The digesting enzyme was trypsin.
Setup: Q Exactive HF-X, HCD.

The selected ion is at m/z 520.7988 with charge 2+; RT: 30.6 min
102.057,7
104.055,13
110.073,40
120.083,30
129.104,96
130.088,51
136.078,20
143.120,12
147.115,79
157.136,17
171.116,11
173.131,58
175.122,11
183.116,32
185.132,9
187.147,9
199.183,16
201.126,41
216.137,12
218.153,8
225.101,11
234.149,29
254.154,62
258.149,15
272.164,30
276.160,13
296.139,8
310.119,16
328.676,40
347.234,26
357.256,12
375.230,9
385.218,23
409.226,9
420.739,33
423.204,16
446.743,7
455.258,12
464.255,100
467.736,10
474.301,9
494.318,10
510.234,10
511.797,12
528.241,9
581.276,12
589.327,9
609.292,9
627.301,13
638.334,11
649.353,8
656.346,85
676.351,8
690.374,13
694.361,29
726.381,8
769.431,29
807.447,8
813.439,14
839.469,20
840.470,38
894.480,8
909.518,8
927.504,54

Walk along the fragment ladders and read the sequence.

Precursor: m/z 520.7988; charge: 2+; neutral mass: 1039.583 Da.

y series | from C-terminus | start H2O + H+ (19.018):
y1 147.115: +128.097 = K
y2 234.149: +87.034 = S
y3 347.234: +113.085 = L/I
y? 656.346: +309.112 = an unassigned stretch
y? 769.431: +113.085 = L/I
y? 840.470: +71.039 = A
y? 927.504: +87.034 = S
Interval from the last y ion to the full peptide (MH+): 113.09 = L/I

For the b series, read from the N-terminus and start from a proton (1.007):
b2 201.126: +200.119 = a gap that fits L/I + S, or T + V (order open)
b3 272.164: +71.038 = A
b? 694.361: +422.197 = an unassigned stretch
b? 807.447: +113.086 = L/I
b? 894.480: +87.033 = S
Subtracting water and the last b ion from MH+: 128.10 = K

Sequence with mass gaps: LSAL(309.112 Da)LSK. L is written for L/I.

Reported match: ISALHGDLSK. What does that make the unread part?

The gap of 309.112 is HGD, calculated 309.107.
Calculated mass 1039.566 Da; observed 1039.583 Da.

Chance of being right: 99%
Annotated peaks: imm(H) at 110.073, y1-H2O at 129.104, y1-NH3 at 130.088, y1 at 147.115, internal AL-CO at 157.136, a2 at 173.131, b2-H2O at 183.116, internal AL at 185.132, b2 at 201.126, y2-H2O at 216.137, y2 at 234.149, b3-H2O at 254.154, b3 at 272.164, internal HGD at 310.119, y6++ at 328.676, y3 at 347.234, y7++ at 385.218, internal SALH at 409.226, y8++ at 420.739, internal LHGD at 423.204, y9++ at 464.255, prec-H2O++ at 511.797, y6-H2O at 638.334, y6 at 656.346, b7-H2O at 676.351, b7 at 694.361, y7 at 769.431, b8 at 807.447, y8 at 840.470, b9 at 894.480, y9 at 927.504
Another precursor seems to contribute: VASHMTPM[Oxidation]TDVVEK (3+), giving b2 at 171.116, b3 at 258.149, y2 at 276.160, y3 at 375.230, y4 at 474.301, y5 at 589.327, b6 at 627.301, y6 at 690.374